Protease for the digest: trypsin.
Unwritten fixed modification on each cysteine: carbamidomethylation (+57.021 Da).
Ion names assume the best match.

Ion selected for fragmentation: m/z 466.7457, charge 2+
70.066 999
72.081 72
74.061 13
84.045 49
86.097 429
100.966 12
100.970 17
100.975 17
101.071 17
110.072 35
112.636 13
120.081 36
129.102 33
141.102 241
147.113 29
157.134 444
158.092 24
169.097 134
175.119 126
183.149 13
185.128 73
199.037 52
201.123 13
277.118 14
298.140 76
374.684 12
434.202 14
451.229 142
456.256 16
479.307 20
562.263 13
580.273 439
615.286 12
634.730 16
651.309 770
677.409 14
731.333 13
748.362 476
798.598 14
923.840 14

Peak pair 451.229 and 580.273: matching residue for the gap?
The residue mass of glutamate (E) is 129.043, which matches the gap of 129.044.

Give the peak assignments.
175.12,y1 +R
451.23,y3 +FE
580.27,y4 +E
651.31,y5 +A
748.36,y6 +P
374.68,y6^2
185.13,b2 +AI
158.09,y1-NH3
434.20,y3-NH3
562.26,y4-H2O
731.33,y6-NH3
157.13,a2
141.10,internal-PA-CO
169.10,internal-PA
277.12,internal-EF
298.14,internal-PAE
70.07,P immonium
84.05,E-H2O immonium
86.10,L/I immonium
120.08,F immonium

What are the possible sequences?
- AIPAEFER 99%

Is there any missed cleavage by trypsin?
Zero.

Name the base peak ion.
m/z 70.066 is P immonium: the immonium ion of proline.